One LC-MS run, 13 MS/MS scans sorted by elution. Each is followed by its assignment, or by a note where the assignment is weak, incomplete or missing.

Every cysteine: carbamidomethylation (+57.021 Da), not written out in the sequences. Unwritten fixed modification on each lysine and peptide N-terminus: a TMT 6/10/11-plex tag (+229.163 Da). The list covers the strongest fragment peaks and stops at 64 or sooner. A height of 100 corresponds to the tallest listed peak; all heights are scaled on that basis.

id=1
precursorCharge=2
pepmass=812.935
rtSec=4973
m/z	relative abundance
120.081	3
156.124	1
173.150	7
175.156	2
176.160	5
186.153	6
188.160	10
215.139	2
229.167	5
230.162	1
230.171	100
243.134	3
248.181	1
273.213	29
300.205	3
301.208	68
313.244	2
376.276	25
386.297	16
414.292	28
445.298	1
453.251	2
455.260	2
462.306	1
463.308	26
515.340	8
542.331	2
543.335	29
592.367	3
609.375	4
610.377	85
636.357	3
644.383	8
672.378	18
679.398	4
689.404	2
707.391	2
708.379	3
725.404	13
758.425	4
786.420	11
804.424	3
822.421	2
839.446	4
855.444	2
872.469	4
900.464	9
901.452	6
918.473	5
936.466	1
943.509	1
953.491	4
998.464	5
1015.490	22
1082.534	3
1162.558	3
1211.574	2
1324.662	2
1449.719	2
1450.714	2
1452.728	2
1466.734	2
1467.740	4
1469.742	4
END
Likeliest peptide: AIEENNN[Deamidated]FSK
P(correct): 75%
Could also be: ALEENNN[Deamidated]FSK (prob. 25%)
Precursor neutral mass: 1623.855 Da
Explained peaks (best match): whole tag = 230.171, y3 = 610.377, b1 = 301.208, b3 = 543.335, a1 = 273.213, b2 = 414.292, y2 = 463.308, y1 = 376.276, b7 = 1015.490, b4 = 672.378, a2 = 386.297, y4 = 725.404, b5 = 786.420, b6 = 900.464, a3 = 515.340, a4 = 644.383, b7-NH3 = 998.464, y5 = 839.446, y6 = 953.491, a6 = 872.469, a5 = 758.425, y3-H2O = 592.367, y7 = 1082.534, y4-NH3 = 708.379, prec-NH3++ = 804.424, internal IE = 243.134, b8 = 1162.558, immonium F = 120.081, y8 = 1211.574, y5-NH3 = 822.421, y9 = 1324.662, y4-H2O = 707.391, internal IE-CO = 215.139, y2-H2O = 445.298, y6-NH3 = 936.466

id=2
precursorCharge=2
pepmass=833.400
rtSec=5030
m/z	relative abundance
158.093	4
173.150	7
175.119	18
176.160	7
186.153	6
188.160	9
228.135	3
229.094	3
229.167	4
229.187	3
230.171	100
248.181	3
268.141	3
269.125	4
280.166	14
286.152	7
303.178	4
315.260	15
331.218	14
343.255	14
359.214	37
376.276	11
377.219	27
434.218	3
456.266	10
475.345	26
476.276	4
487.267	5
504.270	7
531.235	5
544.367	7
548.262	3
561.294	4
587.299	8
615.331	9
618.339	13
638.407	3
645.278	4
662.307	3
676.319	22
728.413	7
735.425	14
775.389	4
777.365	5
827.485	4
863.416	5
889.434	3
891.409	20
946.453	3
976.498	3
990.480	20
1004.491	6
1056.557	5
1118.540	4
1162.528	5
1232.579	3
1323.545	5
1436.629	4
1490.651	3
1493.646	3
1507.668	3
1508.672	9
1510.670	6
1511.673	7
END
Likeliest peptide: unknown
Precursor neutral mass: 1664.785 Da

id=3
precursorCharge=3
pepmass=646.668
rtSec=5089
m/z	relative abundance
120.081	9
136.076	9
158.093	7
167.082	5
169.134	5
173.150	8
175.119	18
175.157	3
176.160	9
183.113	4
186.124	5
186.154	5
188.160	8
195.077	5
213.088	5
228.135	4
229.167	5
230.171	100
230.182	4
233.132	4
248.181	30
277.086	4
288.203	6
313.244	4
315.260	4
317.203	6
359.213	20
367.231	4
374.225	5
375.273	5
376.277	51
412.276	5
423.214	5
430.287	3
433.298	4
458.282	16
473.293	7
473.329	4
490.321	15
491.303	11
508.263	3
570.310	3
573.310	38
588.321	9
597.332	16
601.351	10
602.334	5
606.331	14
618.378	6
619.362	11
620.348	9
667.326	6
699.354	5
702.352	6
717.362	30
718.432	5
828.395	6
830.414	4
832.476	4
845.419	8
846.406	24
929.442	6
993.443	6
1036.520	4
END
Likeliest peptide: EELDERISREEFR picked at isotope +1
P(correct): 35%
Could also be: CRGNETALRFCPAR picked at isotope +1 (prob. 5%)
Precursor neutral mass: 1936.982 Da (M+1 peak)
Explained peaks (best match): whole tag = 230.171, b1 = 359.213, y1 = 175.119, b3 = 601.351, immonium F = 120.081, b5 = 845.419, y1-NH3 = 158.093

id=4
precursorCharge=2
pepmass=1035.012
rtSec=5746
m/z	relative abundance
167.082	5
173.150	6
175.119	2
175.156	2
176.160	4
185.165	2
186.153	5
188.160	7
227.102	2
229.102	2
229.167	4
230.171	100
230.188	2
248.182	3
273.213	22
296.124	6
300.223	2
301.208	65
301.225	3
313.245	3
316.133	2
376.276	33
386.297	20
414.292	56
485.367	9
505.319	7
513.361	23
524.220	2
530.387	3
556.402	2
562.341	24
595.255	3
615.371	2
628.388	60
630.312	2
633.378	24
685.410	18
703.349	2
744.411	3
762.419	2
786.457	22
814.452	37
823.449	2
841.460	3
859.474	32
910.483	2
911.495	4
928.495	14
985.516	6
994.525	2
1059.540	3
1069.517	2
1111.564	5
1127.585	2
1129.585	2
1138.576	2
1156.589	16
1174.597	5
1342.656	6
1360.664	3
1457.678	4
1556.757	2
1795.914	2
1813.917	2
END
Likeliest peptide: ALVN[Deamidated]GEPMS[Phospho]PEAGEK picked at isotope +1
P(correct): 90%
Calculated mass: 2067.0001 Da | From protein: Serine/threonine-protein kinase LMTK3 (Lmtk3, Q5XJV6) | Residues: 954-968 | Precursor neutral mass: 2068.009 Da (M+1 peak) | Residues whose order the peaks leave open: P7-S9
Explained peaks: whole tag = 230.171, b1 = 301.208, b4 = 628.388, b2 = 414.292, b6 = 814.452, y1 = 376.276, y6 = 859.474, y3 = 562.341, y4 = 633.378, b3 = 513.361, a6 = 786.457, a1 = 273.213, a2 = 386.297, b5 = 685.410, y9-H3PO4 = 1156.589, y7-H3PO4 = 928.495, a3 = 485.367, y2 = 505.319, y11-H3PO4 = 1342.656, prec-H3PO4++ = 985.516, b9-H3PO4 = 1111.564, y12-H3PO4 = 1457.678, y8-H3PO4 = 1059.540, y5-H2O = 744.411, y6-H2O = 841.460, y4-H2O = 615.371, internal EP = 227.102, y13-H3PO4 = 1556.757, internal PM = 229.102, y5 = 762.419

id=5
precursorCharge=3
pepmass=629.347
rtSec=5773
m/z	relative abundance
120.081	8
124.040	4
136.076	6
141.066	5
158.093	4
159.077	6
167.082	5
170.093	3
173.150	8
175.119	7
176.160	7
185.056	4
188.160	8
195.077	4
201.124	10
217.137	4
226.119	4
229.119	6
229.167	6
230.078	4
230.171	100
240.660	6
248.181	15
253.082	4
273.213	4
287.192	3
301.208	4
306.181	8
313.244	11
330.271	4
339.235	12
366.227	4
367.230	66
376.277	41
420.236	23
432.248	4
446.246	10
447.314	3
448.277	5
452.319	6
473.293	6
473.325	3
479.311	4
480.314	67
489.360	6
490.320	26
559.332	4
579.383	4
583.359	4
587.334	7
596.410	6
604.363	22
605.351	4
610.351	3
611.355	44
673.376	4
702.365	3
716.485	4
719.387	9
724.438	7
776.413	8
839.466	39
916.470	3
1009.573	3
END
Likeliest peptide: HIMIDLGTGN[Deamidated]NNK
P(correct): 98%
Calculated mass: 1885.0133 Da | From protein: Thioredoxin-like protein 4A (Txnl4a, P83877) | Residues: 89-101 | Precursor neutral mass: 1885.019 Da | Residues whose order the peaks leave open: L6-G7
Explained peaks: whole tag = 230.171, b2 = 480.314, b1 = 367.230, b3 = 611.355, y1 = 376.277, b5 = 839.466, y2 = 490.320, b5++ = 420.236, y3 = 604.363, a1 = 339.235, internal ID-CO = 201.124, y4 = 719.387, y5 = 776.413, b3++ = 306.181, b4 = 724.438, y3-NH3 = 587.334, b2++ = 240.660, y2-NH3 = 473.293, internal GT = 159.077, a2 = 452.319, internal ID = 229.119, internal GT-H2O = 141.066, a3 = 583.359, internal N[Deamidated]N = 230.078, y4-NH3 = 702.365, y7-H2O = 916.470, b7 = 1009.573

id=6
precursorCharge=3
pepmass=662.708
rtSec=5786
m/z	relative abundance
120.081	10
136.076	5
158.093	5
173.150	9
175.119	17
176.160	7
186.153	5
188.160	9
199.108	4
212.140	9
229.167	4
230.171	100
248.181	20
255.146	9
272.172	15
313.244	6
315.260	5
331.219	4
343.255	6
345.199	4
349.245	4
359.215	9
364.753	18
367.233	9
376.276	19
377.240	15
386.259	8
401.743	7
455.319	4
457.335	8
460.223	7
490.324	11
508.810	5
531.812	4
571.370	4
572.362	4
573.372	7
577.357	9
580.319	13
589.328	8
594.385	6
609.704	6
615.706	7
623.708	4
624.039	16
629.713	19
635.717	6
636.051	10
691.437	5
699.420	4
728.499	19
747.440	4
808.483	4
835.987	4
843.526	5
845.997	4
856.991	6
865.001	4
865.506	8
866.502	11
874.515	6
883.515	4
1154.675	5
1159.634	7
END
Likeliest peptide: FLSRS[Phospho]LEDVKPR picked at isotope +1
P(correct): 99%
Calculated mass: 1984.0913 Da | From protein: Protein PRRC2C (Prrc2c, Q3TLH4) | Residues: 849-860 | Precursor neutral mass: 1985.102 Da (M+1 peak) | Residues whose order the peaks leave open: S5-E7, V9-K10
Explained peaks: whole tag = 230.171, prec-H3PO4+++ = 629.713, y4 = 728.499, y4++ = 364.753, y1 = 175.119, y2 = 272.172, b1 = 377.240, b8-H3PO4++ = 580.319, b2 = 490.324, immonium F = 120.081, b4++ = 367.233, y2-NH3 = 255.146, b3 = 577.357, b5-H3PO4++ = 401.743, b8-H3PO4 = 1159.634, y5 = 843.526, y1-NH3 = 158.093, y8-H3PO4 = 1154.675, a1 = 349.245, b10-H3PO4++ = 808.483, internal DVK = 572.362

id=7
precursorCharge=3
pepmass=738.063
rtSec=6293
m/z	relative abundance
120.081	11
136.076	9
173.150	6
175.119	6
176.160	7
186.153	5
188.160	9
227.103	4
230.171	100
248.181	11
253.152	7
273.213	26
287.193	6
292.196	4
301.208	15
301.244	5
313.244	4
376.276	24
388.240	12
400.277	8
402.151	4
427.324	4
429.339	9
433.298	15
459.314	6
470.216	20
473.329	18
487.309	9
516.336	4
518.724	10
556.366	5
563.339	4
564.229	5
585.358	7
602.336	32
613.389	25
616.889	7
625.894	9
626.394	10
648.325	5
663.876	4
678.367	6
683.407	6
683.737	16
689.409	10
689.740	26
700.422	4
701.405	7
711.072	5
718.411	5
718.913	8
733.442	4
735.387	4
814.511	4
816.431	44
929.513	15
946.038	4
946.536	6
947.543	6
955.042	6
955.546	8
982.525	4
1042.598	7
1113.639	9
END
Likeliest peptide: ASVDVDLLAPRS[Phospho]PM[Oxidation]GK picked at isotope +2
P(correct): 99%
Calculated mass: 2209.1584 Da | From protein: Phospholipid phosphatase-related protein type 3 (Plppr3, Q7TPB0) | Residues: 350-365 | Precursor neutral mass: 2211.167 Da (M+2 peak) | Residues whose order the peaks leave open: P10-M14
Explained peaks: whole tag = 230.171, b6 = 816.431, b4 = 602.336, a1 = 273.213, y4-CH4SO = 613.389, y1 = 376.276, y2 = 433.298, b1 = 301.208, b7 = 929.513, b2 = 388.240, b3 = 487.309, b9 = 1113.639, b12-H3PO4++ M+1 = 718.913, b8 = 1042.598, b5 = 701.405, a3 = 459.314, b12-H3PO4++ = 718.411, y3-CH4SO = 516.336

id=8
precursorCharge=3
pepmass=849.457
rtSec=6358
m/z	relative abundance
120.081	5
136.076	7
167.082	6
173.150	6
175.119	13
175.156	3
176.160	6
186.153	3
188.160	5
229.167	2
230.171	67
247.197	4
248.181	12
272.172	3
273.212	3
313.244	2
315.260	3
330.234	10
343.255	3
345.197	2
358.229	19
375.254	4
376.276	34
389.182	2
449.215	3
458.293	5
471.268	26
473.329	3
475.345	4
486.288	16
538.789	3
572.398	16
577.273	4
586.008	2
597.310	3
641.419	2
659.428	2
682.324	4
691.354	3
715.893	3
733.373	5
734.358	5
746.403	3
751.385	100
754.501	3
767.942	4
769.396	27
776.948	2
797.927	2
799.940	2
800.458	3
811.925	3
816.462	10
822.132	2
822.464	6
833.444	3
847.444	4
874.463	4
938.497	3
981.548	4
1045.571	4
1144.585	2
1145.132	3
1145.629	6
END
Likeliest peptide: QQPYQMRPSLYALS[Phospho]PVK picked at isotope +2
P(correct): 40%
Could also be: QQPYQMRPSLY[Phospho]ALSPVK picked at isotope +2 (prob. 40%); QQPYQMRPS[Phospho]LYALSPVK picked at isotope +2 (prob. 15%)
From protein: Synaptopodin (Synpo, Q8CC35) | Residues: 792-808 | Precursor neutral mass: 2545.349 Da (M+2 peak)
Explained peaks (best match): whole tag = 230.171, y1 = 376.276, b1 = 358.229, b2 = 486.288, y3 = 572.398, a1 = 330.234, immonium Y = 136.076, a2 = 458.293, b5 = 874.463, y2 = 475.345, b4 = 746.403, y5-H3PO4 = 754.501, internal QPY = 389.182, y4-H3PO4 = 641.419, b7-NH3 = 1144.585

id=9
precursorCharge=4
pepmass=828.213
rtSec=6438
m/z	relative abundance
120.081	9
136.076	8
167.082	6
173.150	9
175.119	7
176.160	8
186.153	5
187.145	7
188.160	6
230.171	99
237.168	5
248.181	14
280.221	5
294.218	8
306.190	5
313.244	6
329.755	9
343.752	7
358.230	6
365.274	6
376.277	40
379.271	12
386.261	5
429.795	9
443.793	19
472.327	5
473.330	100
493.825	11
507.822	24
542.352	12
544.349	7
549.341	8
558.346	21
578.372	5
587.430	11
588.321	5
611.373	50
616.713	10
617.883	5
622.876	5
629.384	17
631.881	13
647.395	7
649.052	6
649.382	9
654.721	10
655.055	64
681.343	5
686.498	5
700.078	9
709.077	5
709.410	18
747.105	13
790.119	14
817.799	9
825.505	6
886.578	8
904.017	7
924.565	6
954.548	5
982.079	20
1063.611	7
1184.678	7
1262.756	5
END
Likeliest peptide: KVAEQTFIKDDYLETLSS[Phospho]PK picked at isotope +1
P(correct): 90%
Calculated mass: 3307.8128 Da | From protein: SH3-containing GRB2-like protein 3-interacting protein 1 (Sgip1, Q8VD37) | Residues: 381-400 | Precursor neutral mass: 3308.823 Da (M+1 peak) | Residues whose order the peaks leave open: I8-K9, T15-S18
Explained peaks: y2 = 473.330, whole tag = 230.171, b11+++ = 655.055, y1 = 376.277, b5++ = 507.822, b6++ = 558.346, b11++ = 982.079, b4++ = 443.793, b12+++ = 709.410, y4-H3PO4 = 629.384, b14+++ = 790.119, b7++ = 631.881, b13+++ = 747.105, b3++ = 379.271, y3-H3PO4 = 542.352, b1 = 587.430, b10+++ = 616.713, immonium F = 120.081, immonium Y = 136.076, b4 = 886.578, b1++ = 294.218, b6-H2O++ = 549.341, b14++ = 1184.678, b2++ = 343.752, b12++ = 1063.611, b10++ = 924.565, b2 = 686.498, b9+++ = 578.372, y2++ = 237.168, b7 = 1262.756, internal KDD = 588.321, b7-H2O++ = 622.876

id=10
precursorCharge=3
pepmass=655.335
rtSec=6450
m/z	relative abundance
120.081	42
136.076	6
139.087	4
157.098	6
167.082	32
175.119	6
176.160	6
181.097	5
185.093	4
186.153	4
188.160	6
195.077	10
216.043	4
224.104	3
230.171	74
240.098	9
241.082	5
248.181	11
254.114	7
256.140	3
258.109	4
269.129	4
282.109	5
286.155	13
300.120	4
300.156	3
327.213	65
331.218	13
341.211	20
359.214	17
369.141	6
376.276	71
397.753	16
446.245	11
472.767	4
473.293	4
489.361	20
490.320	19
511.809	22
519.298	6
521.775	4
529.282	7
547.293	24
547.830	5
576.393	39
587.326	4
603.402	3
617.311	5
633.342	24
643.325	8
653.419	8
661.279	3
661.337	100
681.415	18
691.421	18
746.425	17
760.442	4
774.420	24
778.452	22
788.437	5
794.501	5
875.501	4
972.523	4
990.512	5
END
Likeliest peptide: ESTNIFS[Phospho]PSDSLK picked at isotope +1
P(correct): 99%
Calculated mass: 1961.9753 Da | From protein: Ataxin-10 (Atxn10, P28658) | Residues: 346-358 | Precursor neutral mass: 1962.983 Da (M+1 peak) | Residues whose order the peaks leave open: F6-S7
Explained peaks: b4 = 661.337, whole tag = 230.171, y1 = 376.276, immonium F = 120.081, y3 = 576.393, internal PS-H2O = 167.082, a4 = 633.342, b5 = 774.420, b3 = 547.293, y5 = 778.452, y2 = 489.361, y4 = 691.421, b1 = 359.214, a5 = 746.425, a1 = 331.218, b2 = 446.245, b4-H2O = 643.325, b3-H2O = 529.282, internal PS-CO = 157.098, a3 = 519.298, internal PSD-H2O = 282.109, b7-H3PO4 = 990.512, y5-H2O = 760.442, internal PS = 185.093, y7-H3PO4++ = 472.767, y6 = 875.501, internal PSD = 300.120

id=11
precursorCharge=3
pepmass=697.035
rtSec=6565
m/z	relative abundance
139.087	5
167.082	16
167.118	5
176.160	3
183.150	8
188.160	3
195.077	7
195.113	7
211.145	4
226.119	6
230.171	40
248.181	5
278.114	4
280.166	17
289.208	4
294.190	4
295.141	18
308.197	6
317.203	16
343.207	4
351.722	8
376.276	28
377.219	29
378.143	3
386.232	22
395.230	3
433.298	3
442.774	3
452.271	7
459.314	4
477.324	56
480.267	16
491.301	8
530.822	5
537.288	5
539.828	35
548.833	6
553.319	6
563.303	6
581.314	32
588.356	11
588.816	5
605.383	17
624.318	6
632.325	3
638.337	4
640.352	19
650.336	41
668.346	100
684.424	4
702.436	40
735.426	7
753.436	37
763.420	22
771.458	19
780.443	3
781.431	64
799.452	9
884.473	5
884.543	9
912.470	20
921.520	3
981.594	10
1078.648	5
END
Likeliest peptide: SYTSLMPPLS[Phospho]PQTK picked at isotope +1
P(correct): 99%
Calculated mass: 2087.0780 Da | From protein: Ras association (RalGDS/AF-6) and pleckstrin homology domains 1 (Raph1, F2Z3U3) | Residues: 602-615 | Precursor neutral mass: 2088.083 Da (M+1 peak) | Residues whose order the peaks leave open: P7-S10
Explained peaks: b4 = 668.346, b5 = 781.431, y2 = 477.324, b4-H2O = 650.336, whole tag = 230.171, y4 = 702.436, a5 = 753.436, y8-H3PO4++ = 539.828, b3 = 581.314, y1 = 376.276, y5-H3PO4++ = 386.232, b5-H2O = 763.420, b6 = 912.470, y5-H3PO4 = 771.458, a4 = 640.352, y3 = 605.383, b1 = 317.203, b2 = 480.267, y3-NH3 = 588.356, y7-H3PO4 = 981.594, y6-H3PO4 = 884.543, y7-H3PO4++ = 491.301, y4++ = 351.722, internal PL-CO = 183.150, a2 = 452.271, internal PP = 195.113, b3-H2O = 563.303, internal PPL = 308.197, internal PQ = 226.119, a3 = 553.319, y8++ = 588.816, y8-H3PO4 = 1078.648, internal PP-CO = 167.118, a6 = 884.473, a1 = 289.208, y4-NH3++ = 343.207, internal PL = 211.145, y3-H2O++ = 294.190, y2-H2O = 459.314, y4-H2O = 684.424, y6-H3PO4++ = 442.774, internal PLS[Phospho] = 378.143

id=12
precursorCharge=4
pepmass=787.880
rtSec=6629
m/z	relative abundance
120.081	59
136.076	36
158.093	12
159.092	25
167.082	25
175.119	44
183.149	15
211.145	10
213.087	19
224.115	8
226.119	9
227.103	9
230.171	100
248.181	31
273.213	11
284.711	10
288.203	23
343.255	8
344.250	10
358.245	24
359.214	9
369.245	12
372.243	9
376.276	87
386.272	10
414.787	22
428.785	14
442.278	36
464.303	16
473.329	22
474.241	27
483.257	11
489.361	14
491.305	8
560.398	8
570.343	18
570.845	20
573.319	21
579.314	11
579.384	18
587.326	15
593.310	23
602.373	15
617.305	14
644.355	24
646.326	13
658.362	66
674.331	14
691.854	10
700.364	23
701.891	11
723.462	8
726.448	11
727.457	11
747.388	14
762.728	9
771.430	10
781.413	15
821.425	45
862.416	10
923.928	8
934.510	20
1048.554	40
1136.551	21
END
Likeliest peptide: EDLAYLNHIMVSMS[Phospho]PPEEHAMPIGR picked at isotope +2
P(correct): 70%
Could also be: EDLAYLNHIMVS[Phospho]MSPPEEHAMPIGR picked at isotope +2 (prob. 25%)
From protein: Transcription factor ETV6 (Etv6, P97360) | Residues: 306-330 | Precursor neutral mass: 3147.491 Da (M+2 peak)
Explained peaks (best match): whole tag = 230.171, b4 = 658.362, b5 = 821.425, y1 = 175.119, b7 = 1048.554, y4 = 442.278, immonium Y = 136.076, b2 = 474.241, y6 = 644.355, b8++ = 593.310, y5 = 573.319, y10 = 1136.551, b6 = 934.510, b3 = 587.326, y7 = 781.413, y11++ = 617.305, y1-NH3 = 158.093, b1 = 359.214

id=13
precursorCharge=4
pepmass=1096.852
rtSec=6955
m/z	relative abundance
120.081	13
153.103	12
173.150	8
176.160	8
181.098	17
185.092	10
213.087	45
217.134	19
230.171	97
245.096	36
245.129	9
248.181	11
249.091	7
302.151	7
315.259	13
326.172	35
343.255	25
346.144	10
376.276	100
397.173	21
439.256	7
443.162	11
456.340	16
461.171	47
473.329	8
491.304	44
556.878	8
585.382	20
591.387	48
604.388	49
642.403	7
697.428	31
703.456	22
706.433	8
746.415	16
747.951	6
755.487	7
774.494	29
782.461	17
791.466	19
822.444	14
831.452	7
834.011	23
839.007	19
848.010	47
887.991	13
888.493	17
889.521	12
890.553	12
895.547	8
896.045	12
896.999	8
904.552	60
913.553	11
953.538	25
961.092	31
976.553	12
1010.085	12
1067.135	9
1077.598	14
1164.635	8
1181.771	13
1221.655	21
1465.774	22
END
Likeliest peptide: LIEGLKS[Phospho]PDTSLLLPDLLPM[Oxidation]TDPFGSTSDAVIDK picked at isotope +2
P(correct): 90%
Calculated mass: 4381.3240 Da | From protein: AP2-associated protein kinase 1 (Aak1, Q3UHJ0) | Residues: 789-822 | Precursor neutral mass: 4383.379 Da (M+2 peak) | Residues whose order the peaks leave open: S7-D9, T10-L12, P15-D22, P23-F24
Explained peaks: y1 = 376.276, whole tag = 230.171, b13-H3PO4++ = 904.552, y3 = 604.388, b7-H3PO4++ = 591.387, internal PM[Oxidation]TD = 461.171, b12-H3PO4++ = 848.010, internal PD = 213.087, y2 = 491.304, internal PM[Oxidation] = 245.096, internal LPD = 326.172, b9-H3PO4++ = 697.428, b14-H3PO4++ = 961.092, y5 = 774.494, b1 = 343.255, b13++ = 953.538, y12 = 1465.774, y4 = 703.456, y10 = 1221.655, b3 = 585.382, internal PF-CO = 217.134, b11-H3PO4++ = 791.466, b12-NH3++ = 888.493, b2 = 456.340, b9++ = 746.415, y8 = 1077.598, a1 = 315.259, b12-H2O++ = 887.991, b7-H3PO4 = 1181.771, immonium F = 120.081, y6 = 889.521, b14++ = 1010.085, y7 = 976.553, internal PD-CO = 185.092, internal PM[Oxidation]T = 346.144, b16-H3PO4++ = 1067.135, internal PF = 245.129, b6++ = 556.878, b12++ = 896.999, y9 = 1164.635, internal LLPD = 439.256, b4 = 642.403, b5 = 755.487, b11-H2O++ = 831.452, internal PFG = 302.151, internal M[Oxidation]T = 249.091, b10-H3PO4++ = 747.951

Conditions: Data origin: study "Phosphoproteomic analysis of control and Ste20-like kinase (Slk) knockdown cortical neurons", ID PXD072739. Biological source: Mus musculus. Neurons lysed in SDS buffer with phosphatase inhibitors, lyophilized, trypsin digested, TMT10plex labelled, pooled, phosphopeptide enriched, fractionated by hydrophilic ion chromatography, analysed by nano LC-MS/MS on a Q Exactive. Enzyme used for proteolysis: trypsin. Acquired on Q Exactive with HCD.